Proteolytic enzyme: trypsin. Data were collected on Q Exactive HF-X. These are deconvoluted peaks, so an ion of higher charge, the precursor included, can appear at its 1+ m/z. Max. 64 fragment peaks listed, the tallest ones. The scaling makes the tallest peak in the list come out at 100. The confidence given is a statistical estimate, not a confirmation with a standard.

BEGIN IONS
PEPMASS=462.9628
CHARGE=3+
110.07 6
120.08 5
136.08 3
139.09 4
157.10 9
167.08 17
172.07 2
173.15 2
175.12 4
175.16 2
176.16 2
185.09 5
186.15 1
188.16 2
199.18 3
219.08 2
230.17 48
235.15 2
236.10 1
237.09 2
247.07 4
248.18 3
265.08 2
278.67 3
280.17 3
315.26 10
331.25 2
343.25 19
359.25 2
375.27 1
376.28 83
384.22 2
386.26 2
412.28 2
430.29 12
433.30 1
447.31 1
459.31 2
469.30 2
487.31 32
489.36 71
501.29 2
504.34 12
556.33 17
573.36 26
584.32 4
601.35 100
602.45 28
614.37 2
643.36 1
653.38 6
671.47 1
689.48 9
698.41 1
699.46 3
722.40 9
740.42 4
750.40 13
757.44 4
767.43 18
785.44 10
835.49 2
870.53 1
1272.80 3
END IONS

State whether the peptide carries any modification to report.
Reportable modification: yes; a TMT 6/10/11-plex tag on the N-terminus and a TMT 6/10/11-plex tag on K9.

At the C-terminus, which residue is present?
K = lysine.

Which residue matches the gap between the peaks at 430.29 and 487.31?
The match is glycine (G): gap 57.02, residue mass 57.02.

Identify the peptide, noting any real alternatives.
1. [TMT6plex]-ISGNPSLIK[TMT6plex] - confident

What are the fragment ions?
601.35 -> b4, 376.28 -> y1, 489.36 -> y2, 230.17 -> whole tag, 487.31 -> b3, 602.45 -> y3, 573.36 -> a4, 343.25 -> b1, 767.43 -> b6-H2O, 167.08 -> internal PS-H2O, 430.29 -> b2, 315.26 -> a1, 785.44 -> b6, 689.48 -> y4, 157.10 -> internal PS-CO, 185.09 -> internal PS, 757.44 -> a6, 584.32 -> b4-NH3, 412.28 -> b2-H2O, 469.30 -> b3-H2O, 172.07 -> internal GN, 359.25 -> y1-NH3, 459.31 -> a3, 698.41 -> b5, 671.47 -> y4-H2O

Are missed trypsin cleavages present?
No site was missed.

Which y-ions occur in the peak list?
y1, y2, y3 and y4.

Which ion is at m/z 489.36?
m/z 489.36 is y2: the last 2 residues (IK), charge 1+.